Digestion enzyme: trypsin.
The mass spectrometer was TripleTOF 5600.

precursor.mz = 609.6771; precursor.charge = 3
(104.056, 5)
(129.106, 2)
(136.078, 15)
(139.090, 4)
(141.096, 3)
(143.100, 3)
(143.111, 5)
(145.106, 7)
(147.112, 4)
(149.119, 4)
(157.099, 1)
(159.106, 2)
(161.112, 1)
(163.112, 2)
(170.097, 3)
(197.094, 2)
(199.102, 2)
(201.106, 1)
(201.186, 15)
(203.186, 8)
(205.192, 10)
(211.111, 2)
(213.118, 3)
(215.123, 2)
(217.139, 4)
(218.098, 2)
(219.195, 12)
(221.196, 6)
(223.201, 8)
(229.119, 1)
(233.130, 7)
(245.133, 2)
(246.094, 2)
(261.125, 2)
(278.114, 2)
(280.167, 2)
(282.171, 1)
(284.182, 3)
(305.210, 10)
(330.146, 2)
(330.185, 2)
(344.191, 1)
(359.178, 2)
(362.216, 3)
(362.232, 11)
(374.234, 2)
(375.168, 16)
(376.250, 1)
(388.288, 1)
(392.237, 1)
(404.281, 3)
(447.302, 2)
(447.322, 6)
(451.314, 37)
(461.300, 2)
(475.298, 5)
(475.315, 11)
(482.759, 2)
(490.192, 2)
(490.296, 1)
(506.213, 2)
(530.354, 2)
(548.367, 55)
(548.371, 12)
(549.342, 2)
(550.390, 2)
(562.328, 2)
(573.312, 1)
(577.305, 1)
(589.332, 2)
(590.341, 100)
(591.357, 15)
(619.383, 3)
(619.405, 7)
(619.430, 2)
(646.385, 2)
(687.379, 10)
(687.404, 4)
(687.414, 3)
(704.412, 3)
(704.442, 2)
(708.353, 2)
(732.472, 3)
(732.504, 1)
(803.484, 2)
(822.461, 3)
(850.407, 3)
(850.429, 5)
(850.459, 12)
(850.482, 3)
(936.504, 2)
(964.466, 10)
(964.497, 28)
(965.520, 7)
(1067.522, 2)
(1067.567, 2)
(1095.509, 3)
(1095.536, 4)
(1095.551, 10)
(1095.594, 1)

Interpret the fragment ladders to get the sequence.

For precursor m/z 609.6771 and charge 3+: neutral mass 1826.009 Da.

The y series goes from the C-terminus, and its starting value is water plus a proton (19.018):
y1 451.314: +432.296 = K(+304.21)
y2 548.371: +97.057 = P
y3 619.405: +71.034 = A
From the last y ion to the whole peptide (MH+): 1207.61 = an unread stretch

Series: b; read from: N-terminus; start: a proton (1.007):
b1 362.232: +361.225 = G with the terminal +304.21
b2 475.315: +113.083 = L/I
b3 590.341: +115.026 = D
b4 687.404: +97.063 = P
b5 850.459: +163.055 = Y
b6 964.497: +114.038 = N
b7 1095.551: +131.054 = M

Given the precursor mass, the b ion at 1095.551 and the y ion at 619.405 break bonds that are 113.07 apart: L/I

With a calculated mass of 1826.022 Da, [+304.2054]-GLDPYNMLAPK[+304.2054] is the matched peptide. Telling L from I takes more than these masses.

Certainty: 99%
What each peak is: 136.078 [imm. Y], 229.119 [internal LD], 278.114 [internal YN], 305.210 [intact tag], 362.232 [b1], 375.168 [internal PYN], 447.322 [a2], 451.314 [y1], 475.315 [b2], 490.192 [internal DPYN], 530.354 [y2-H2O], 548.371 [y2], 590.341 [b3], 619.405 [y3], 687.404 [b4], 822.461 [a5], 850.459 [b5], 936.504 [a6], 964.497 [b6], 1095.551 [b7]